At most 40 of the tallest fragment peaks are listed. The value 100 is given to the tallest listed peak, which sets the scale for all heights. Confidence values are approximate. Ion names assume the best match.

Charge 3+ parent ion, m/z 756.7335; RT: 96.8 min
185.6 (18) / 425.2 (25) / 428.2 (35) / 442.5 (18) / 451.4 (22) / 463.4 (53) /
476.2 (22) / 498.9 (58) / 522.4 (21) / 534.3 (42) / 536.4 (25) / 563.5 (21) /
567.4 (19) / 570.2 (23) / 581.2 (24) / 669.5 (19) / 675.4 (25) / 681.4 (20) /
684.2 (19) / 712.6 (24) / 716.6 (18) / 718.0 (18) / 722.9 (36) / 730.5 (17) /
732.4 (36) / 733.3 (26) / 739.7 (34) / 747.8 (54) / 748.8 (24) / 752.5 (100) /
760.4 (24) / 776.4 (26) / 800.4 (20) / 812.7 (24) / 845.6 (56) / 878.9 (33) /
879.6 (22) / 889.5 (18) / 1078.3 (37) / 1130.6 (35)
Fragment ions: b9^2+ at 463.4, y4 at 476.2, b10^2+ at 498.9, b11^2+ at 534.3, b12^2+ at 570.2, y6 at 675.4, b7-18 at 681.4, b15^2+ at 712.6, y7 at 732.4, y8 at 845.6, y11 at 1130.6
Best candidate: QSSEIGPLLAAAGEVIGQANQSK 0.90
PTMs: none
Formula: C96H162N28O35
Theoretical neutral mass: 2267.1757 Da
Precursor mass error: +1.3 ppm
Share of listed intensity explained: 33%
Stretches of unproven order: Q1-L9, G13-V15, Q18-A19, N20-K23

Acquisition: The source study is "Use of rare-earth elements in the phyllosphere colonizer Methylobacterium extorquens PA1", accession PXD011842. The origin of the sample is Methylorubrum extorquens PA1. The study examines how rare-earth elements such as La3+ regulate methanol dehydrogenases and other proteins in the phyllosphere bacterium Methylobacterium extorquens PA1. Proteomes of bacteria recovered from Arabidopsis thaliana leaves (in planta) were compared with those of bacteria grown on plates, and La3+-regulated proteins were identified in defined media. Conditions of this sample: strain: PA1; material: bacterial cells; setting: in planta (Arabidopsis thaliana phyllosphere). Protease for the digest: trypsin. Mass spectrometer: Orbitrap Fusion. Fragmentation method: HCD. Fragment m/z values are accurate only to about 0.5.